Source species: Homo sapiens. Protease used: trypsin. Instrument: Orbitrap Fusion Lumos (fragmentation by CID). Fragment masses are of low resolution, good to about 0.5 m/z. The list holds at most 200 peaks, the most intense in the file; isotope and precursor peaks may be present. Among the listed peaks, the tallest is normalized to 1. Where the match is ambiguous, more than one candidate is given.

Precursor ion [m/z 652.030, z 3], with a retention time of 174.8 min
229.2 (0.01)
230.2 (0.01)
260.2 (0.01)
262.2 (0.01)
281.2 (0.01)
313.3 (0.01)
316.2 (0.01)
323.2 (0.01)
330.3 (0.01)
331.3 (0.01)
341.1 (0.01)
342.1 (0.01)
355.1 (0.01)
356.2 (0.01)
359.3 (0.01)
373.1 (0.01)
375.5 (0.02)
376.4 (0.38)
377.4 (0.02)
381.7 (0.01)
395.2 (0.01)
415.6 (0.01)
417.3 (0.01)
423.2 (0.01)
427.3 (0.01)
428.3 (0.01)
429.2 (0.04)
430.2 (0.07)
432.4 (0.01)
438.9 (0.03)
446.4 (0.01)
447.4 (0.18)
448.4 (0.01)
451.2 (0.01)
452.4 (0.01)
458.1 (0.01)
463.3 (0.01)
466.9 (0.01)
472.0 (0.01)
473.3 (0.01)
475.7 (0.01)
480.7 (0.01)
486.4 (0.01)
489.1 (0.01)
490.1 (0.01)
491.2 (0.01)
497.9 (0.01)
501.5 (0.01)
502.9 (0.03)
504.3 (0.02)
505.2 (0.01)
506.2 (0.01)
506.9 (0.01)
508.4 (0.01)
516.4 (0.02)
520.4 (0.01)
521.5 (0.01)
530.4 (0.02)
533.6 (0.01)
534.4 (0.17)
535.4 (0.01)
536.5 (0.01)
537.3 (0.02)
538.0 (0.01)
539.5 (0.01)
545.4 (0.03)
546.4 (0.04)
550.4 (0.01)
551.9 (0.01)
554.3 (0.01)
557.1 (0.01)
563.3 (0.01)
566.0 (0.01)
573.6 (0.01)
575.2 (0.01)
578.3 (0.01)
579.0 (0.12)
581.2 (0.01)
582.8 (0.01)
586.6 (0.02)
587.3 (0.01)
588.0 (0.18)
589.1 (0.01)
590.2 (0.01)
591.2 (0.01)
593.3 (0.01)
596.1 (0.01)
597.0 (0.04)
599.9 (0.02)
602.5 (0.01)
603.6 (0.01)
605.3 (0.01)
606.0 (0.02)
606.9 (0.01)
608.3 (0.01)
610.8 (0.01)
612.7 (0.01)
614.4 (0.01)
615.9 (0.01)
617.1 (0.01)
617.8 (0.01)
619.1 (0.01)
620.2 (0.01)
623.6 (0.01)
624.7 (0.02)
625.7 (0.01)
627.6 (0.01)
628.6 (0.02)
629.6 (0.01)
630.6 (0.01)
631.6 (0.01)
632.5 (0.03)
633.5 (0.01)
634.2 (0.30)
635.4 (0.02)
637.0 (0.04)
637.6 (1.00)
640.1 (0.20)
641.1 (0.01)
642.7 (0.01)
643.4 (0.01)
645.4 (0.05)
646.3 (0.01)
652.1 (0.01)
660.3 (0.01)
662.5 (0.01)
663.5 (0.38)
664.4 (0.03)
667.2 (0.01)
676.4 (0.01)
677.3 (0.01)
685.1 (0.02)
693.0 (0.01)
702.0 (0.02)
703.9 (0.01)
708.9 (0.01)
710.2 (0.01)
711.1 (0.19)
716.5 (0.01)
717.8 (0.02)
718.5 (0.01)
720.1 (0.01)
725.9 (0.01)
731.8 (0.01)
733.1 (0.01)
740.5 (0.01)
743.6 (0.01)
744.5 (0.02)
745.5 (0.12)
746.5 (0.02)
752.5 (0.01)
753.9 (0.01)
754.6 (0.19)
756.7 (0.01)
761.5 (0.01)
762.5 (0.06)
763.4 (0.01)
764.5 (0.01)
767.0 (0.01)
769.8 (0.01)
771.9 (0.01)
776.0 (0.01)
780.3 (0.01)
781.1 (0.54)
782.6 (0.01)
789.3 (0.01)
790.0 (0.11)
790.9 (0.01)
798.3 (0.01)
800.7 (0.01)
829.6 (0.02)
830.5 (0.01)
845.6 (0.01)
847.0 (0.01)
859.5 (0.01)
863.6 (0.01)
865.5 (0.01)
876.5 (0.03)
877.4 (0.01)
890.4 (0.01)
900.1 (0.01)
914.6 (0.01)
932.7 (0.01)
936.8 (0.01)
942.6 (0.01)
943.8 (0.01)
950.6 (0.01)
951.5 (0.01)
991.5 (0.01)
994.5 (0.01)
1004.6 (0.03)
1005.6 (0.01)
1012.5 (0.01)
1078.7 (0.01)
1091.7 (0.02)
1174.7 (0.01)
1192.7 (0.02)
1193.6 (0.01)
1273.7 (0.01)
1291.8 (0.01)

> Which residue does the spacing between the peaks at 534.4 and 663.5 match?
With a residue mass of 129.0, glutamate (E) matches the gap of 129.1.

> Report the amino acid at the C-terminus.
Lysine, symbol K.

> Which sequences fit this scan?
{"[+229.1629]-TVAMLMQSTVESAK[+229.1629]": "firm"}

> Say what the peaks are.
- 376.4: y1
- 447.4: y2
- 534.4: y3
- 663.5: y4
- 762.5: y5
- 632.5: b4
- 876.5: b6
- 438.9: b6^2
- 1004.6: b7
- 502.9: b7^2
- 546.4: b8^2
- 711.1: b11^2
- 754.6: b12^2
- 790.0: b13^2
- 645.4: y4-H2O
- 588.0: b9-H2O^2
- 637.6: b10-H2O^2
- 781.1: b13-H2O^2
- 377.4: y1 13C
- 448.4: y2 13C
- 535.4: y3 13C
- 633.5: b4 13C
- 646.3: y4-H2O 13C
- 664.4: y4 13C
- 763.4: y5 13C
- 877.4: b6 13C
- 1005.6: b7 13C